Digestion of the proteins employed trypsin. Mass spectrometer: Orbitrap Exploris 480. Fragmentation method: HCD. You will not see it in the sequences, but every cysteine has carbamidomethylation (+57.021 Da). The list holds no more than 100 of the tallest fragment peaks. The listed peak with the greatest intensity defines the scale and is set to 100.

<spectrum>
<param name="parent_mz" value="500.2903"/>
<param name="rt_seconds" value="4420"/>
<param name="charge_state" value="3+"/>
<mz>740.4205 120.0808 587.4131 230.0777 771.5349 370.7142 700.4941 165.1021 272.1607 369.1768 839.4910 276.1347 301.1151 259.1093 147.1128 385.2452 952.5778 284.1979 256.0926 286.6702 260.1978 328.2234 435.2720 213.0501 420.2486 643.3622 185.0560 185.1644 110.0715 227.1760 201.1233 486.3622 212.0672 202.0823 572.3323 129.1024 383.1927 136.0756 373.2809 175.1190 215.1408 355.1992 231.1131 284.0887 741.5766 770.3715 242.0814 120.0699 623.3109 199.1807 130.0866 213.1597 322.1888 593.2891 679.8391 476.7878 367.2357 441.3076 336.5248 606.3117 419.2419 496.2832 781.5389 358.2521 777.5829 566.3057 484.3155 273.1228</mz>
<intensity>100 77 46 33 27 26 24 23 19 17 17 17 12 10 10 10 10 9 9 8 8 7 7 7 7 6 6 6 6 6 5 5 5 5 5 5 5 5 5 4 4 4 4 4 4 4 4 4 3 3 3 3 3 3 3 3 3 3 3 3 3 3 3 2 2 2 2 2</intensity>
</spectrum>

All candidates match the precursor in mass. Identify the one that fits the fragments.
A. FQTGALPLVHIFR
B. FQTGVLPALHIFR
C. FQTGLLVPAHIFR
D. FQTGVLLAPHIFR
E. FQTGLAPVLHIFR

C, namely FQTGLLVPAHIFR. Match counts for b and y ions: 6 for A, 6 for B, 13 for C, 8 for D and 8 for E.

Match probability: 0.99
Fragment annotation:
- 175.1190: y1
- 322.1888: y2
- 435.2720: y3
- 572.3323: y4
- 286.6702: y4^2+
- 643.3622: y5
- 740.4205: y6
- 370.7142: y6^2+
- 839.4910: y7
- 420.2486: y7^2+
- 952.5778: y8
- 476.7878: y8^2+
- 276.1347: b2
- 259.1093: b2-17
- 185.1644: int. LV-28
- 199.1807: int. LL-28
- 213.1597: int. LV
- 227.1760: int. LL
- 272.1607: int. TGL
- 284.1979: int. GLL
- 385.2452: int. TGLL
- 419.2419: int. PAHI
- 566.3057: int. PAHIF
- 110.0715: imm(H)
- 120.0808: imm(F)